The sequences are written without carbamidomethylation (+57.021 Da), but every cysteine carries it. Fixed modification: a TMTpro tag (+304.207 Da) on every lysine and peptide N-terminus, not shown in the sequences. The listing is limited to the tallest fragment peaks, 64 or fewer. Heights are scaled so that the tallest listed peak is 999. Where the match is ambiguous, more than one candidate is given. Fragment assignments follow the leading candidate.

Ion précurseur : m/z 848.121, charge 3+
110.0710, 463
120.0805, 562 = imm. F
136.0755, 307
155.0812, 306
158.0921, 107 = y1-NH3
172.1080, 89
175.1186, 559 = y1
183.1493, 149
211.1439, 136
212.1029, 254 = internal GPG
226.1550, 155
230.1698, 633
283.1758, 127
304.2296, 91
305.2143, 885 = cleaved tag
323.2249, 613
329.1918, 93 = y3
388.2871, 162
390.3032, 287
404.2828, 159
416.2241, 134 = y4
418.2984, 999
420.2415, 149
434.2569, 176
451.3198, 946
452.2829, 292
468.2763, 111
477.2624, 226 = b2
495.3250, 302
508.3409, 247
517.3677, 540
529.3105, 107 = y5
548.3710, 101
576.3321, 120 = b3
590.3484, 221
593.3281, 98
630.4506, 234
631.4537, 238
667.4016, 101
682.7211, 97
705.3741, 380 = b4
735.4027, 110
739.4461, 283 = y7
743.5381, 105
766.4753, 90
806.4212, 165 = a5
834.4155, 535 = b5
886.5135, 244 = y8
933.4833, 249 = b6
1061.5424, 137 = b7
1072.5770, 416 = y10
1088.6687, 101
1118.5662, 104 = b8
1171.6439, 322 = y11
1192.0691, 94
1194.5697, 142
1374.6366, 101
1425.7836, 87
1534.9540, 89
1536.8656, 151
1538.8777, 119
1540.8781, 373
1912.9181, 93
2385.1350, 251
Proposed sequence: GDVEEVQGPGVVGEFPIISPGR, probability 98%
Modifications: only the fixed ones; Formula: C107[13C]7H181N27[15N]2O36; Theoretical neutral mass: 2541.3400 Da; Explained intensity: 36%; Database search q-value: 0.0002; From protein: F-box only protein 3 (Fbxo3, Q9DC63); Residues: 338-359; Taxon: Mus musculus; Precursor neutral mass: 2541.341 Da; Residues the ladder does not order: G1-D2, P9-V11, G13-E14, P16-I17, P20-G21

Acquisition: Organism(s): Mus musculus. The sample: material: chondrocytes; extract: total protein (unenriched); fraction: 07. Proteolysis: trypsin. Spectra were acquired on Orbitrap Fusion Lumos.